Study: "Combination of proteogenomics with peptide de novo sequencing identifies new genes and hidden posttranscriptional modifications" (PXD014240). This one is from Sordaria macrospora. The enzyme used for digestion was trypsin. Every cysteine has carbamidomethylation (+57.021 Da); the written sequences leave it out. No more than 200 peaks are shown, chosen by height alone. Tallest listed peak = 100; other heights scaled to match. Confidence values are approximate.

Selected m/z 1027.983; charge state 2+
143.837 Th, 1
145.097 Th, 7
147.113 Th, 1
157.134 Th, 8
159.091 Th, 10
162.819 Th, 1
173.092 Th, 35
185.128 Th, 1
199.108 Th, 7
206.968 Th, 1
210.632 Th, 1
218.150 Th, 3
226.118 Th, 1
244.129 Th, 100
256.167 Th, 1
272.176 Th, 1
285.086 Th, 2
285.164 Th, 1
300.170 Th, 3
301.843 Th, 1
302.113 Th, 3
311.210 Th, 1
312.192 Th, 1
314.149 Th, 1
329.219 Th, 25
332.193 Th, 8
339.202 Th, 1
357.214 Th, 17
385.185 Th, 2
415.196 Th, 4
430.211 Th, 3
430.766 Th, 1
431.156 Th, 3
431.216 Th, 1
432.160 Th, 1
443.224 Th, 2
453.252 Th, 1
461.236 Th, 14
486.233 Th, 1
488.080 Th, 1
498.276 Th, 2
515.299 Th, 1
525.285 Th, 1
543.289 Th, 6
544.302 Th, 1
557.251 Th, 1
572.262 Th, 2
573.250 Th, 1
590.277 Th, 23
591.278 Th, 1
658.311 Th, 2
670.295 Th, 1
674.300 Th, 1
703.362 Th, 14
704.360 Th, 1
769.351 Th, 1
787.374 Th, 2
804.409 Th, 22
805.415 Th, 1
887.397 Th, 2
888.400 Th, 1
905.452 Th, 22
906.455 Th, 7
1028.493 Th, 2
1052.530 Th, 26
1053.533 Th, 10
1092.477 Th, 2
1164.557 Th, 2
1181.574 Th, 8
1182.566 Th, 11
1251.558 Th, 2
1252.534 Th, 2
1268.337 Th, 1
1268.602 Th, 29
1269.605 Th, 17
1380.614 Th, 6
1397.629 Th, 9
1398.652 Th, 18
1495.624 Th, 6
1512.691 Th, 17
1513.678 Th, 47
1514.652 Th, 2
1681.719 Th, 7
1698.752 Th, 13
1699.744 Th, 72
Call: TAAIWDESEFTTLEENAK [0.99]
Formula: C90H135N21O34
Calculated mass: 2053.9480 Da
Matched intensity: 69%
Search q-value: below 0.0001
Observed mass: 2053.951 Da
Stretches of unproven order: T1-A2
What each peak is: a2 = 145.097, y1 = 147.113, int. AI-CO = 157.134, immonium W = 159.091, b2 = 173.092, int. AI = 185.128, y2 = 218.150, b3-H2O = 226.118, b3 = 244.129, int. AAI = 256.167, int. IW-CO = 272.176, int. IW = 300.170, int. WD = 302.113, a4 = 329.219, y3 = 332.193, b4-H2O = 339.202, b4 = 357.214, int. IWD = 415.196, int. WDE = 431.156, int. WDE iso1 = 432.160, y4-H2O = 443.224, y4 = 461.236, int. AIWD = 486.233, a5 = 515.299, b5-H2O = 525.285, b5 = 543.289, y5-H2O = 572.262, y5-NH3 = 573.250, y5 = 590.277, y5 iso1 = 591.278, y6 = 703.362, y6 iso1 = 704.360, b7-H2O = 769.351, y7 = 804.409, y7 iso1 = 805.415, y8 = 905.452, y8 iso1 = 906.455, y9 = 1052.530, y9 iso1 = 1053.533, y10 = 1181.574, b11 = 1251.558, y11 = 1268.602, y11 iso1 = 1269.605, y12-NH3 = 1380.614, y12 = 1397.629, y14-NH3 = 1681.719, y14 = 1698.752